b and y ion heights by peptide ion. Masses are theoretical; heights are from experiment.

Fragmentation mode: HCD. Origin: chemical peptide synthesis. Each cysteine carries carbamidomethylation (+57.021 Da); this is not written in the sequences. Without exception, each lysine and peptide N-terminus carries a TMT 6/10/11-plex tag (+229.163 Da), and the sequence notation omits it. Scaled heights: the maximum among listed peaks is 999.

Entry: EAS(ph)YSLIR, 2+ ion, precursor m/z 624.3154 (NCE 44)
(175.119 999) <y1>;
(288.203 110) <y2>;
(359.213 360) <b1>;
(401.287 60) <y3>;
(430.250 140) <b2>;
(488.319 70) <y4>;
(651.382 60) <y5>

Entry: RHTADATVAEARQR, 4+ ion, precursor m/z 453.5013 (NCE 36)
(175.119 130) <y1>;
(193.639 40) <b1++>;
(230.143 10) <y3++>;
(262.169 20) <b2++>;
(265.662 999) <y4++>;
(303.178 60) <y2>;
(312.693 10) <b3++>;
(348.211 30) <b4++>;
(365.701 30) <y6++>;
(386.271 50) <b1>;
(405.725 430) <b5++>;
(415.236 50) <y7++>;
(441.243 160) <b6++>;
(465.759 80) <y8++>;
(475.911 30) <y13+++>;
(491.767 370) <b7++>;
(501.278 310) <y9++>;
(503.609 60) <b12+++>;
(530.316 20) <y4>;
(541.301 180) <b8++>;
(546.295 50) <b13+++>;
(558.791 190) <y10++>;
(576.820 130) <b9++>;
(594.310 100) <y11++>;
(641.341 120) <b10++>;
(644.834 50) <y12++>;
(713.363 120) <y13++>;
(730.395 20) <y6>;
(982.527 10) <b7>

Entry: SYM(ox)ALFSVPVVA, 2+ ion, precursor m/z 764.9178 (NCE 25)
(189.123 150) <y2>;
(385.245 999) <y4>;
(484.313 30) <y5>;
(698.338 120) <b4>;
(811.422 250) <b5>;
(958.491 150) <b6>;
(1045.523 250) <b7>;
(1144.591 879) <b8>;
(1340.712 60) <b10>